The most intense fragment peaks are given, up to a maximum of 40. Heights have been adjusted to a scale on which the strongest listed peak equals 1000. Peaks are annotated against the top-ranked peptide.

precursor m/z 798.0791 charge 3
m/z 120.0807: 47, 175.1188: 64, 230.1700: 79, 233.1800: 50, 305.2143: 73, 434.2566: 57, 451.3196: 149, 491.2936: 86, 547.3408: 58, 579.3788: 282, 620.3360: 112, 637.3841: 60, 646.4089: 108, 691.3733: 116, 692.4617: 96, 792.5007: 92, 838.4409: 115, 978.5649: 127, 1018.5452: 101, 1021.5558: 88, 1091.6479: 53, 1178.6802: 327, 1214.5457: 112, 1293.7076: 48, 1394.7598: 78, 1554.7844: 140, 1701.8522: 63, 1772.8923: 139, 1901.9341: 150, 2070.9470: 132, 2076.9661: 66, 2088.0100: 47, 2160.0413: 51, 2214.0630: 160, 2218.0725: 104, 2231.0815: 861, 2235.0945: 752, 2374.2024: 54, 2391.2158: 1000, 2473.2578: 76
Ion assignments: {"y1": 175.12, "y4": 792.50, "y6": 978.56, "y7": 1091.65, "y8": 1178.68, "y9": 1293.71, "y10": 1394.76, "y11": 1554.78, "y12": 1701.85, "y13": 1772.89, "y14": 1901.93, "b1": 491.29, "b2": 620.34, "b3": 691.37, "b4": 838.44, "b7": 1214.55, "imm(F)": 120.08, "whole tag": 305.21}
Suggested sequence: [+304.2071]-WEAFC[+57.0215]TDSLGEANK[+304.2071]R
Confidence: 0.99
PTMs: a TMTpro tag on the N-terminus, carbamidomethylation on C5 and a TMTpro tag on K14
Calculated monoisotopic mass: 2391.2138 Da
Backbone bonds with an ion: 11 of 14
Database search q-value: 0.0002
Protein: Protein phosphatase 6, regulatory subunit 3 (Ppp6r3, A0ABK0LZ23)
Residues: 496-510
Species: Rattus norvegicus
Observed mass: 2391.215 Da

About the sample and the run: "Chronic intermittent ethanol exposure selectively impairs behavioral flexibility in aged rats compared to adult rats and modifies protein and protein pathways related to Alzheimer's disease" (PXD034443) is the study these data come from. The sample originates from Rattus norvegicus. Conditions of this sample: material: hippocampus; time: aged (70 weeks old at start); tmt mix: ethanol gavage and water gavage rats; fraction: 17. Proteins were cut into peptides with trypsin. The measurements were made on Q Exactive HF.